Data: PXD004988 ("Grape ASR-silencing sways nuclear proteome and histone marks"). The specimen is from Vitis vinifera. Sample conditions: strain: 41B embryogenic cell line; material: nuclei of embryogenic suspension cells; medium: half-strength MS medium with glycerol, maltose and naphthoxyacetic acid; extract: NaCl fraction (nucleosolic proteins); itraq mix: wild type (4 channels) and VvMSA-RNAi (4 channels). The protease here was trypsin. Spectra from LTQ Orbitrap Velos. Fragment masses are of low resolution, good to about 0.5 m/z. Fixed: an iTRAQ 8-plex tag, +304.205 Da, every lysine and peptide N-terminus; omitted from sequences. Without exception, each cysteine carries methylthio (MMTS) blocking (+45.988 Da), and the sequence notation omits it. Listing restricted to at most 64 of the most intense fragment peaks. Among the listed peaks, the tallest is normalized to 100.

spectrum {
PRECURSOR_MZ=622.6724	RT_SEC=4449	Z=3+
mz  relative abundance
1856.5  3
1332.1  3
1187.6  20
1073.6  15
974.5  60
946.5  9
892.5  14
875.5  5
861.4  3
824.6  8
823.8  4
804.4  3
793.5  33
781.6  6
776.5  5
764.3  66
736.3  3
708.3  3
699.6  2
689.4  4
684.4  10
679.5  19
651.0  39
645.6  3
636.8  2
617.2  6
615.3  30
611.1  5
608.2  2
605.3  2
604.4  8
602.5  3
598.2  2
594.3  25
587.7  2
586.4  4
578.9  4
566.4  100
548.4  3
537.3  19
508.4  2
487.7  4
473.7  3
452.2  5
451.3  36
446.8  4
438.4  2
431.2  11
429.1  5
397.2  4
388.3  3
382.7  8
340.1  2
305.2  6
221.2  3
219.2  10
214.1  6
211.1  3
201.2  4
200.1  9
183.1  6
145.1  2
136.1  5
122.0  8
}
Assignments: {"y1": 451.3, "y2": 566.4, "y3": 679.5, "y4": 793.5, "y4^2": 397.2, "y5": 892.5, "y5^2": 446.8, "b2": 615.3, "b3": 764.3, "b4": 861.4, "b4^2": 431.2, "b5": 974.5, "b5^2": 487.7, "b6": 1073.6, "b6^2": 537.3, "b7": 1187.6, "b7^2": 594.3, "b8^2": 651.0, "y2-18": 548.4, "y4-17": 776.5, "y5-17": 875.5, "a3": 736.3, "a5": 946.5, "Imm-Y": 136.1}
Best match: FYCPIVNIDK, 99%
Formula: C72[13C]14H136N18[15N]2O21S2
Bonds covered: 8 of 9
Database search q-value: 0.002
Observed mass: 1864.995 Da
Stretches of unproven order: F1-Y2